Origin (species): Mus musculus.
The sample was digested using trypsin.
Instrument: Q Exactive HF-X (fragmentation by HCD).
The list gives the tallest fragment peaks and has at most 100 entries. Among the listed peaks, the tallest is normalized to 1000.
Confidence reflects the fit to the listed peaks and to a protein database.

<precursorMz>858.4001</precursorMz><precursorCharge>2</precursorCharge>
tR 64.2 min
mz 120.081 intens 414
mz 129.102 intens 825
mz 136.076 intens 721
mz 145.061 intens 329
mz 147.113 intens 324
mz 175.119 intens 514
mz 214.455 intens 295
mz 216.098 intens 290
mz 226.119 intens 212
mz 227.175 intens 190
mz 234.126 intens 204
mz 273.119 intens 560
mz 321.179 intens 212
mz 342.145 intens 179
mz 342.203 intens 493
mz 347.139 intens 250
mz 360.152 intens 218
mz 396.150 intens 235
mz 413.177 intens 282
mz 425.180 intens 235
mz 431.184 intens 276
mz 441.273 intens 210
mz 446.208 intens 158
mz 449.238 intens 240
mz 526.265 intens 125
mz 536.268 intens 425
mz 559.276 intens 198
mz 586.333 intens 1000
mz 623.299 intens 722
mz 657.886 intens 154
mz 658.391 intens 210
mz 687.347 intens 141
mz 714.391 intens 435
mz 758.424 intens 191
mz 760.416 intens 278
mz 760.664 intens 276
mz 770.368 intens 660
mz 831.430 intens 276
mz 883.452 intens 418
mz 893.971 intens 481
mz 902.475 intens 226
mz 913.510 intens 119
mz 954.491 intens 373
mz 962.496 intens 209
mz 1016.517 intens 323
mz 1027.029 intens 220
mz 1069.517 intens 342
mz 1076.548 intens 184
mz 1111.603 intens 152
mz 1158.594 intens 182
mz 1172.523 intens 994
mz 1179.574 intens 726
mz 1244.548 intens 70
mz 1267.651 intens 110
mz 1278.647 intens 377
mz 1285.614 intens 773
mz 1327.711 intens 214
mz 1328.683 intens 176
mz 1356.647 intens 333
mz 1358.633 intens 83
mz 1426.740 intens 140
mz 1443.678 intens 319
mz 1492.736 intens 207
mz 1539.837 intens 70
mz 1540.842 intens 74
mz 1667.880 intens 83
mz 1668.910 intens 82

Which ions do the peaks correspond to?
147.113 [y1] | 321.179 [y3] | 449.238 [y4] | 536.268 [y5] | 623.299 [y6] | 770.368 [y7] | 883.452 [y8] | 954.491 [y9] | 1069.517 [y10] | 1172.523 [y11] | 1285.614 [y12] | 1356.647 [y13] | 1443.678 [y14] | 145.061 [b2] | 273.119 [b3] | 360.152 [b4] | 431.184 [b5] | 129.102 [y1-H2O] | 342.145 [b4-H2O] | 413.177 [b5-H2O] | 526.265 [b6-H2O] | 216.098 [int(QS)] | 120.081 [F immonium]

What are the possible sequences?
1. SGQSALCDALFSSQSSK 0.99